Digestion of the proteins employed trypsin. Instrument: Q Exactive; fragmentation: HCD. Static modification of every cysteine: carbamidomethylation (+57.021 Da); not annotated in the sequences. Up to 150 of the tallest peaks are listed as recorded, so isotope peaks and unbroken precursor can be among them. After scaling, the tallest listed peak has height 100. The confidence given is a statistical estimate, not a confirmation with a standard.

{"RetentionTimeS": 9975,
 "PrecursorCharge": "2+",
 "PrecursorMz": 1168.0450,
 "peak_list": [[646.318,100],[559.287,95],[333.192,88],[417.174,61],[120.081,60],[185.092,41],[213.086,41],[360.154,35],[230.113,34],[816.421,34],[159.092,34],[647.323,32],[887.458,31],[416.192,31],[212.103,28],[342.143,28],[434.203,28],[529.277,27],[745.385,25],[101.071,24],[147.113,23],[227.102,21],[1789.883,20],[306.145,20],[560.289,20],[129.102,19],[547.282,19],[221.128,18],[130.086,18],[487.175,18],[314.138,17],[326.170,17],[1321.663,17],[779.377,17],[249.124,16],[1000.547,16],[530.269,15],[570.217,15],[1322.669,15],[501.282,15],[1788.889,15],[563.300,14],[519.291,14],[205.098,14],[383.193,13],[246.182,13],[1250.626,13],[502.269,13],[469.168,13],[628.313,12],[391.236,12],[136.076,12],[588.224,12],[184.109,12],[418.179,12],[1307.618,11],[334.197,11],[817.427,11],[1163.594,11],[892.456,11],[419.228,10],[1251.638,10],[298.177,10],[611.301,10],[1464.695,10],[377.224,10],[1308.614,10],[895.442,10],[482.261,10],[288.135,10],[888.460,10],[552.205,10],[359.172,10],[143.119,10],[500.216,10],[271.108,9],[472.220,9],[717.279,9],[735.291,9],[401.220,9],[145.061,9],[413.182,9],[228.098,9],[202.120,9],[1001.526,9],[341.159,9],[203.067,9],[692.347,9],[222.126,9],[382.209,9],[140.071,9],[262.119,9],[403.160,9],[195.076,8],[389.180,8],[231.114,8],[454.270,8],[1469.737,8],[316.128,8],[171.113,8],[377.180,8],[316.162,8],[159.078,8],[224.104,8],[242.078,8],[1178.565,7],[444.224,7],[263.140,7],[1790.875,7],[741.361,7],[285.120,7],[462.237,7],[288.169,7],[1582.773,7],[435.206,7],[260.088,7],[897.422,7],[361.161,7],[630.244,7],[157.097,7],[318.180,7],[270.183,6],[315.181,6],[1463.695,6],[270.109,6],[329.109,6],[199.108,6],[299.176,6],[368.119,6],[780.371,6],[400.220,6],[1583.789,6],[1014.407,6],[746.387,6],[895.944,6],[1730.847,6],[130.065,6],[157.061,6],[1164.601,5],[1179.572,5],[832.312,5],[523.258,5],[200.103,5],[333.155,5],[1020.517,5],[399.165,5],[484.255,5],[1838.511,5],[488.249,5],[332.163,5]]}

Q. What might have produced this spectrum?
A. SDGSGTTFNFASYLAAVSPEWK, probability 0.99

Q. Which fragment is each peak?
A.
- 120.081: immonium F
- 129.102: y1-H2O
- 130.086: y1-NH3
- 136.076: immonium Y
- 147.113: y1
- 159.092: immonium W
- 203.067: b2
- 242.078: b3-H2O
- 260.088: b3
- 288.135: int(FAS-H2O)
- 306.145: int(FAS)
- 315.181: y2-H2O
- 316.162: y2-NH3
- 329.109: b4-H2O
- 333.155: int(NFA)
- 333.192: y2
- 334.197: y2 M+1
- 413.182: int(PEW)
- 419.228: int(YLAA)
- 444.224: y3-H2O
- 462.237: y3
- 487.175: b6-H2O
- 500.216: int(SPEW)
- 559.287: y4
- 560.289: y4 M+1
- 588.224: b7-H2O
- 628.313: y5-H2O
- 646.318: y5
- 647.323: y5 M+1
- 735.291: b8-H2O
- 745.385: y6
- 746.387: y6 M+1
- 816.421: y7
- 817.427: y7 M+1
- 887.458: y8
- 888.460: y8 M+1
- 1000.547: y9
- 1014.407: b10
- 1163.594: y10
- 1164.601: y10 M+1
- 1250.626: y11
- 1251.638: y11 M+1
- 1321.663: y12
- 1322.669: y12 M+1
- 1582.773: y14
- 1583.789: y14 M+1
Likely interfering peptide: QTFGLPDLGVESAQISEWMVK [z=2] - b2 230.113, y2 246.182, b3 377.180, y3 377.224, b4 434.203, b5 547.282, y4 563.300, y6 779.377, y7 892.456, y8 1020.517, y11 1307.618, y16 1788.889